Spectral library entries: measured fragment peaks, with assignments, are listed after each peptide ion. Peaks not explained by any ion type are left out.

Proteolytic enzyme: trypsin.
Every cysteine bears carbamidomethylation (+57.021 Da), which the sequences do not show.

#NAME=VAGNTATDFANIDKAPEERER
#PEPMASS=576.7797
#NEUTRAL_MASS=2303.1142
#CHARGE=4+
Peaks
Peak: 244.1295 / 318 internal DK
Peak: 295.1489 / 451 y4++
Peak: 344.1531 / 801 internal AGNT
Peak: 414.8781 / 432 y10+++
Peak: 460.2583 / 445 y3
Peak: 476.5822 / 356 y12+++
Peak: 497.2266 / 388 b6-NH3
Peak: 565.2757 / 2129 y9++
Peak: 572.5316 / 654 precursor-NH3++++
Peak: 621.8201 / 1296 y10++
Peak: 678.8564 / 445 y11++
Peak: 692.9947 / 718 y18+++
Peak: 712.0170 / 1721 y19+++
Peak: 713.3190 / 438 b8-NH3
Peak: 714.3656 / 991 y12++
Peak: 714.8619 / 1633 y12++ M+1
Peak: 931.4277 / 559 b10-NH3
Peak: 973.4703 / 801 y17-NH3++
Peak: 1039.0000 / 483 y18++
Peak: 1356.6718 / 2026 y11
Peak: 1574.7853 / 4179 y13
Peak: 1689.8093 / 5488 y14
Peak: 1790.8563 / 9999 y15
Peak: 1861.8969 / 5986 y16
Peak: 1944.9120 / 1824 y17-H2O
Peak: 1962.9467 / 2248 y17
Peak: 2116.9932 / 2344 y19-NH3
Peak: 2133.9944 / 6015 y19
Peak: 2187.0142 / 1671 y20-H2O
Peak: 2205.0254 / 2312 y20
Certainty: 0.99

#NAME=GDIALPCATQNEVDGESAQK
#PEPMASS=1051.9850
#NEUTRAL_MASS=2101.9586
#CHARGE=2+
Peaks
Peak: 286.1377 / 266 b3
Peak: 357.1714 / 853 b4
Peak: 433.2319 / 244 y4
Peak: 442.2613 / 435 a5
Peak: 470.2556 / 1676 b5
Peak: 567.3061 / 120 b6
Peak: 619.2980 / 285 y6
Peak: 734.3293 / 136 y7
Peak: 798.3759 / 203 b8
Peak: 833.4050 / 123 y8
Peak: 873.9023 / 240 y16++
Peak: 899.4240 / 249 b9
Peak: 1615.6753 / 205 y15-H2O
Peak: 1633.7046 / 2583 y15
Peak: 1746.7915 / 546 y16
Peak: 1817.8240 / 298 y17
Peak: 2102.9626 / 9999 precursor
Certainty: 0.99

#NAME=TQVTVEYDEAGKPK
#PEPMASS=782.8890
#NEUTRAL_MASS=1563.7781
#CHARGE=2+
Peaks
Peak: 230.1081 / 1578 b2
Peak: 244.1593 / 114 y2
Peak: 311.1663 / 176 b3-H2O
Peak: 329.1780 / 1092 b3
Peak: 408.1347 / 165 internal EYD
Peak: 412.2101 / 890 b4-H2O
Peak: 413.1944 / 123 b4-NH3
Peak: 429.2810 / 331 y4
Peak: 430.2253 / 1189 b4
Peak: 483.2835 / 204 y5-NH3
Peak: 500.3130 / 283 y5
Peak: 511.2834 / 1178 b5-H2O
Peak: 529.2936 / 561 b5
Peak: 611.3455 / 125 y6-H2O
Peak: 618.8024 / 232 y11++
Peak: 629.3578 / 563 y6
Peak: 640.3220 / 134 b6-H2O
Peak: 641.3134 / 146 b6-NH3
Peak: 658.3348 / 638 b6
Peak: 668.3328 / 726 y12++
Peak: 723.3785 / 239 y13-H2O++
Peak: 723.8500 / 125 y13-NH3++
Peak: 732.3674 / 213 y13++
Peak: 744.3865 / 376 y7
Peak: 803.3877 / 118 b7-H2O
Peak: 804.3891 / 141 b7-NH3
Peak: 907.4520 / 927 y8
Peak: 1036.4884 / 1289 y9
Peak: 1135.5610 / 895 y10
Peak: 1236.6207 / 630 y11
Peak: 1335.6715 / 781 y12
Peak: 1564.7750 / 9999 precursor
Certainty: 0.99

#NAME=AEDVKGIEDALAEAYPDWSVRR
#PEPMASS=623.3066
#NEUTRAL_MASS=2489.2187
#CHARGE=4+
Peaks
Peak: 314.1710 / 384 internal LAE
Peak: 316.1095 / 453 b3
Peak: 343.6943 / 302 y5-NH3++
Peak: 458.2362 / 1184 y7++
Peak: 479.2231 / 2756 b9++
Peak: 505.7440 / 252 b10-H2O++
Peak: 514.7410 / 1045 b10++
Peak: 531.2572 / 566 y8-NH3++
Peak: 539.7648 / 1058 y8++
Peak: 543.2714 / 1152 b5
Peak: 571.2819 / 692 b11++
Peak: 600.2897 / 673 b6
Peak: 619.0541 / 340 precursor-NH3++++
Peak: 630.7992 / 327 y10-H2O++
Peak: 631.3065 / 504 y10-NH3++
Peak: 662.3161 / 308 b13-H2O++
Peak: 666.3118 / 409 y11-H2O++
Peak: 666.8234 / 327 y11-NH3++
Peak: 675.3288 / 9999 y11++
Peak: 686.3666 / 290 y5-NH3
Peak: 692.6893 / 378 y18+++
Peak: 703.4022 / 245 y5
Peak: 816.3831 / 308 y14-NH3++
Peak: 828.4057 / 541 b16-NH3++
Peak: 842.4163 / 529 b8
Peak: 889.4250 / 409 y15++
Peak: 898.4446 / 573 y7-NH3
Peak: 915.4791 / 617 y7
Peak: 957.4446 / 3435 b9
Peak: 1028.4827 / 1341 b10
Peak: 1149.5728 / 5154 y9
Peak: 1278.6140 / 8462 y10
Peak: 1462.7390 / 3116 y12
Peak: 2290.1357 / 2719 y20
Certainty: 0.99